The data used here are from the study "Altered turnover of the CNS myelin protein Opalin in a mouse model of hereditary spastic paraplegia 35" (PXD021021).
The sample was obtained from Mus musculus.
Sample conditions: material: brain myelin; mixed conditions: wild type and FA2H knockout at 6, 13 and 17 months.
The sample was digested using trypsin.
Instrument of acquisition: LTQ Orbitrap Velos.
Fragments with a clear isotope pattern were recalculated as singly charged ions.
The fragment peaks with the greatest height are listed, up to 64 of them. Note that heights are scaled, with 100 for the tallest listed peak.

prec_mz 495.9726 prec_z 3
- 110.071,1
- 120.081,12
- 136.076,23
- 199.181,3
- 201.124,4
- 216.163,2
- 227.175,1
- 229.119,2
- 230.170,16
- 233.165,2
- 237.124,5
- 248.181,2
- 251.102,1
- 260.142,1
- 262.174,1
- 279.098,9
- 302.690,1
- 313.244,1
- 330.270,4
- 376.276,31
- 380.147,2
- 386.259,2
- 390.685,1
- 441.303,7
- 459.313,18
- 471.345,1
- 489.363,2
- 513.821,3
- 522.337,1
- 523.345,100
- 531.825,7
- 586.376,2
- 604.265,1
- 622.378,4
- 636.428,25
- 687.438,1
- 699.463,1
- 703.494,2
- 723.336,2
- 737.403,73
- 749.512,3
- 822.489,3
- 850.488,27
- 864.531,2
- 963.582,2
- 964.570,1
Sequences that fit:
  K(tmt)TYDLLFK(tmt) - probable
Modified residues: a TMT 6/10/11-plex tag on K1 and a TMT 6/10/11-plex tag on K8; Formula: C66[13C]8H118N12[15N]2O17; Calculated monoisotopic mass: 1484.9008 Da; Error: -3.3 ppm; Explained intensity: 89%; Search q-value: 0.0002; Protein match: Ras-related protein Rab-10 (Rab10, P61027); Protein positions: 4-11; Protein's organism: Mus musculus; Measured neutral mass: 1484.896 Da; Order taken from the database: K1-T2
Fragment matches: {"y1 +K(tmt)": 376.276, "y2 +F": 523.345, "y2++": 262.174, "y3 +L": 636.428, "y4 +L": 749.512, "b2 +K(tmt)T": 459.313, "b3 +Y": 622.378, "b4 +D": 737.403, "b5 +L": 850.488, "b2-H2O": 441.303, "b3-H2O++": 302.690, "a1": 330.270, "a5": 822.489, "internal LL-CO": 199.181, "internal DL-CO": 201.124, "internal LL": 227.175, "internal DL": 229.119, "internal YD-CO": 251.102, "internal YD": 279.098, "internal TYD": 380.147, "imm(F)": 120.081, "imm(Y)": 136.076, "tag ion": 230.170}